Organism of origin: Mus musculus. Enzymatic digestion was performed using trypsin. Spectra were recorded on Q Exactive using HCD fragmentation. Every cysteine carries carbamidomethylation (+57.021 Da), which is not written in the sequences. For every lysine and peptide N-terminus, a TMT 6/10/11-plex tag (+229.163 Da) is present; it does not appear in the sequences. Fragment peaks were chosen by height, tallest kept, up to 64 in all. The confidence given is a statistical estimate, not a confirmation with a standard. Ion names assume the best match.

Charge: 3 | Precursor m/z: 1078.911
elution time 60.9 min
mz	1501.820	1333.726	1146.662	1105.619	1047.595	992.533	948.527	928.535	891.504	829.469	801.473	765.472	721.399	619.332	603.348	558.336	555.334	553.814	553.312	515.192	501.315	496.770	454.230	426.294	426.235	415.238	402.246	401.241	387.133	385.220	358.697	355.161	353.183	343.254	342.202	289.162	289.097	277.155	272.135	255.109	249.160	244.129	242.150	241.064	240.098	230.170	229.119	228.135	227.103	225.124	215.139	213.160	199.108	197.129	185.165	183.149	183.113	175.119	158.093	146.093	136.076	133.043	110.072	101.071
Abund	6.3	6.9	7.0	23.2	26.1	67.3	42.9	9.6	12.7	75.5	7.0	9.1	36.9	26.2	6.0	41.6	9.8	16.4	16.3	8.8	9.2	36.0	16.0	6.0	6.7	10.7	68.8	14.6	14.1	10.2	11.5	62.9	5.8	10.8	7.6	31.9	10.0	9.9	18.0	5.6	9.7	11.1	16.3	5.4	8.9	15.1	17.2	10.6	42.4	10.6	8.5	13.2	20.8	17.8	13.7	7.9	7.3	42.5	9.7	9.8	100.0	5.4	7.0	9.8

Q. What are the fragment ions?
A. 101.071 imm. Q; 133.043 imm. C(cam); 136.076 imm. Y; 158.093 y1-17; 175.119 y1; 185.165 internal LV-28; 199.108 internal EP-28; 213.160 internal LV; 227.103 internal EP; 228.135 internal QV; 229.119 internal VE; 230.170 tag ion; 242.150 internal IQ; 249.160 internal IY-28; 272.135 y2-17; 277.155 internal IY; 289.097 internal QC; 289.162 y2; 342.202 internal LVE; 343.254 b1; 355.161 internal PEQ; 385.220 y3-17; 387.133 internal CPE; 402.246 y3; 426.294 b2-64; 454.230 internal PEQV; 501.315 y4; 515.192 internal QCPE; 555.334 b3-64; 558.336 y5; 619.332 b3; 721.399 y6; 765.472 b5-64; 801.473 a5; 829.469 b5; 891.504 y8; 928.535 b6-64; 948.527 y9; 992.533 b6; 1047.595 y10; 1105.619 b7; 1146.662 y11; 1333.726 b9

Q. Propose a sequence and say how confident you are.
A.
- LM[+15.9949]EPIYLVEIQCPEQVVGGIYGVLNR [almost certain, 99%]

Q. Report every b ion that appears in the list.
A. b1, b3, b5, b6, b7 and b9.

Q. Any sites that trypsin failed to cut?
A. It has none.

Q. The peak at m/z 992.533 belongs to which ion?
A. mz=992.533; ion=b6; description=the first 6 residues (LMEPIY), charge 1+

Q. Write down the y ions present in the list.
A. y1, y2, y3, y4, y5, y6, y8, y9, y10 and y11.